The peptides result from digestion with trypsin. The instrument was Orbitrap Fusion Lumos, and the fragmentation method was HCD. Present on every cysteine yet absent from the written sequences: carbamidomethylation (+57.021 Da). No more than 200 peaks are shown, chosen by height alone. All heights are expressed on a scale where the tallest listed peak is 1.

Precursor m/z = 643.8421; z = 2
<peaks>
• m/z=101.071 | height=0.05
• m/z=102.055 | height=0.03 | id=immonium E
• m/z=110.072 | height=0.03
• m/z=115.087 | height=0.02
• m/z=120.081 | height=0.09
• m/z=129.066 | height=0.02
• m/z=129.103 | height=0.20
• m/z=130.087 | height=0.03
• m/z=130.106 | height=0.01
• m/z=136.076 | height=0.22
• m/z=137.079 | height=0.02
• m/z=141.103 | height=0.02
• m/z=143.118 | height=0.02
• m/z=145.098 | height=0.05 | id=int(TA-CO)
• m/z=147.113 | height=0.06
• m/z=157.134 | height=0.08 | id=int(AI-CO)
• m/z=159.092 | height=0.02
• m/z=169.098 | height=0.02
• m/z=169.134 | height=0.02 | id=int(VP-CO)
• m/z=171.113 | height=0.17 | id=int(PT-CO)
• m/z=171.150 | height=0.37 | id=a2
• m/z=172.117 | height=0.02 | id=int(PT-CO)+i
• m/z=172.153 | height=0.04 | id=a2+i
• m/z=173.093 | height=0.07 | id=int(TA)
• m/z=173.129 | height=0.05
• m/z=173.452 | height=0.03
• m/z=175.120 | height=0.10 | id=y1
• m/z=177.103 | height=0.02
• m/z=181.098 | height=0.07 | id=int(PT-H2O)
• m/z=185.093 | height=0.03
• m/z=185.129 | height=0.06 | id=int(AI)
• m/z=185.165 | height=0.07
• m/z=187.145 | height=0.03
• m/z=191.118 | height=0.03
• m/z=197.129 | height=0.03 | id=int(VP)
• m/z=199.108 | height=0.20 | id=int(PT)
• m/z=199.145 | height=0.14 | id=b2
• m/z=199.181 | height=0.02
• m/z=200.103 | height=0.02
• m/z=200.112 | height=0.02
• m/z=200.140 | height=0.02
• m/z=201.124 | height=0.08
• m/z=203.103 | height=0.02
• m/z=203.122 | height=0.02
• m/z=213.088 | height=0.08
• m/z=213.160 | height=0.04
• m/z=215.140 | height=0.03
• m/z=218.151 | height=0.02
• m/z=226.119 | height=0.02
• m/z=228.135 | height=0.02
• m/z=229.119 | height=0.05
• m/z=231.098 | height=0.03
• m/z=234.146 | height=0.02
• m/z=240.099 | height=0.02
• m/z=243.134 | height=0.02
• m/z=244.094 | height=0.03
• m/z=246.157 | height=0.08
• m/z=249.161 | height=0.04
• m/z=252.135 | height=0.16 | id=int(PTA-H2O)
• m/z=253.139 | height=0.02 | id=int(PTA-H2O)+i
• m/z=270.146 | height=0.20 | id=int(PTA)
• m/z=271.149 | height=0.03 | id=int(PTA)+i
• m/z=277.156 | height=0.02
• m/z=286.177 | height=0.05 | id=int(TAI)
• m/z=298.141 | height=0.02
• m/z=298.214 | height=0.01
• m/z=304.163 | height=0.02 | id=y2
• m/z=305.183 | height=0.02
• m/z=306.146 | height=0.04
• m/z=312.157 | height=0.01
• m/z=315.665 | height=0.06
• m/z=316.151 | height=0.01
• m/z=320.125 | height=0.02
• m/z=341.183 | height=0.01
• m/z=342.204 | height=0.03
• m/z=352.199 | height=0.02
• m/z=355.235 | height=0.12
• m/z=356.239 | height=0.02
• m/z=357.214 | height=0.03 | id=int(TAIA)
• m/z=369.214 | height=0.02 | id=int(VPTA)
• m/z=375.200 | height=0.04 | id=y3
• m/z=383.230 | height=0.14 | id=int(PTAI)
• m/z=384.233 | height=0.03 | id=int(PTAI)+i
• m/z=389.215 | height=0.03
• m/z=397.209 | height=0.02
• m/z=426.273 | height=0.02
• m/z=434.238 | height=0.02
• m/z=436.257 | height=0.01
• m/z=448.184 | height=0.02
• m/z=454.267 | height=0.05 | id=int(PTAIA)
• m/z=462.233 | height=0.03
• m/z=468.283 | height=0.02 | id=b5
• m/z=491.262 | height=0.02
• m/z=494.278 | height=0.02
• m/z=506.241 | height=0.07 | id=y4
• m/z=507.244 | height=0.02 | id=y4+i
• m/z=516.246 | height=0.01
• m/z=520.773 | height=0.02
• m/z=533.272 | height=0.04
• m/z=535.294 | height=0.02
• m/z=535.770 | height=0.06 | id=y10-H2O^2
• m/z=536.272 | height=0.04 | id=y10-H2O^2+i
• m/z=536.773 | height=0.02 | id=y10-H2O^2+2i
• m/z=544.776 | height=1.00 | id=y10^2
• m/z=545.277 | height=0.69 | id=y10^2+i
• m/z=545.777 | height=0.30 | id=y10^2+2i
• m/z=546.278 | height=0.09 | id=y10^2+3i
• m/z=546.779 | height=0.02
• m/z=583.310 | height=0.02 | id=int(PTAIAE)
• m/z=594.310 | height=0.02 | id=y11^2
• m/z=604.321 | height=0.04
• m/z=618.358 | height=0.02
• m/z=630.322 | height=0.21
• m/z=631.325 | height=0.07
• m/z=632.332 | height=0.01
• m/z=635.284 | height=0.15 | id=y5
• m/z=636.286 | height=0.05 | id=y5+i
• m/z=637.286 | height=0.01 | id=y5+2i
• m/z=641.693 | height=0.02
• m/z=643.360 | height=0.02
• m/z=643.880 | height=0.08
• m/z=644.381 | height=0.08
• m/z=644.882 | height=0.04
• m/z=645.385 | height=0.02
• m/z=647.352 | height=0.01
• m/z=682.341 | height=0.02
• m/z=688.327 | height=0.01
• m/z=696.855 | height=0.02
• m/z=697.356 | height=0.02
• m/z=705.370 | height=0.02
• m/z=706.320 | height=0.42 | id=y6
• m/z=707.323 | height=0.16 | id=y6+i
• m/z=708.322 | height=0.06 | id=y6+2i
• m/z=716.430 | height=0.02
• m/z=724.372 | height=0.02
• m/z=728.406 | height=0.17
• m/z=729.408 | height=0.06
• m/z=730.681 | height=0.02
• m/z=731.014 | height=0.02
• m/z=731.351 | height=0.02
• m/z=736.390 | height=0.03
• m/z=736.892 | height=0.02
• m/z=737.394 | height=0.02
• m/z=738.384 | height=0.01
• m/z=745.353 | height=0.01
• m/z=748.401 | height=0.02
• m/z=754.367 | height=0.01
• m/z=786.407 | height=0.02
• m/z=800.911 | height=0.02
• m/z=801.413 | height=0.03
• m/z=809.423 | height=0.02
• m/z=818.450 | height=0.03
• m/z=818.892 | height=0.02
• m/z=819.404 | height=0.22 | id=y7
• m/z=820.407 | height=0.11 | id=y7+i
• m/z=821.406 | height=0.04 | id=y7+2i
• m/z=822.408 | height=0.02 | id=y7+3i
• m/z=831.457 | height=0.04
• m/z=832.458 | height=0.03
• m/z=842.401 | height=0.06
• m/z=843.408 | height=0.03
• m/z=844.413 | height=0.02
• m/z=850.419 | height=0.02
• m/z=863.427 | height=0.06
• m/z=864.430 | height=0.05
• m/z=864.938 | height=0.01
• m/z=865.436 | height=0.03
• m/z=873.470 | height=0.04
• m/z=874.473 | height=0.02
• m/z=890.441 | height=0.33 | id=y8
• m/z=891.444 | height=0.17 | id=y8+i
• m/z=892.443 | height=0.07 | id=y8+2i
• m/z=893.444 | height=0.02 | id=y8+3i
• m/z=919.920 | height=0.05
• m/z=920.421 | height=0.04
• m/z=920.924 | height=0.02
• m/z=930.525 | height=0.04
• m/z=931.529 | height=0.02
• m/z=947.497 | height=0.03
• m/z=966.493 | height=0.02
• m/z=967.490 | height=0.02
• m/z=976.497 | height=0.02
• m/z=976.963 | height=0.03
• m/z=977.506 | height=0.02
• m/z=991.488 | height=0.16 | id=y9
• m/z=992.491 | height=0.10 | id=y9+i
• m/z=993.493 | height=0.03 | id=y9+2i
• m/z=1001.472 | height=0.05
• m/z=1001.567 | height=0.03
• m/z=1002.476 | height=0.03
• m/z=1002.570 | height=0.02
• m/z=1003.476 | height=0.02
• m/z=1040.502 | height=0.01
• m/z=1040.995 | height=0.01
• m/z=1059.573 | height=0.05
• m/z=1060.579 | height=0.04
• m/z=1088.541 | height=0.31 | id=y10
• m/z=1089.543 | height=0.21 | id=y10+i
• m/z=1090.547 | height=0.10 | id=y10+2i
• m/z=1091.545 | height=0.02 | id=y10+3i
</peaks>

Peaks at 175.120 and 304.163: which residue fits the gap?
The spacing comes out at 129.043. That corresponds to glutamate (E), residue mass 129.043.

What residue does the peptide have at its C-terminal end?
Arginine, written R.

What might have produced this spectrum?
1) VVPTAIAEMAER, 99%

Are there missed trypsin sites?
No missed cleavages.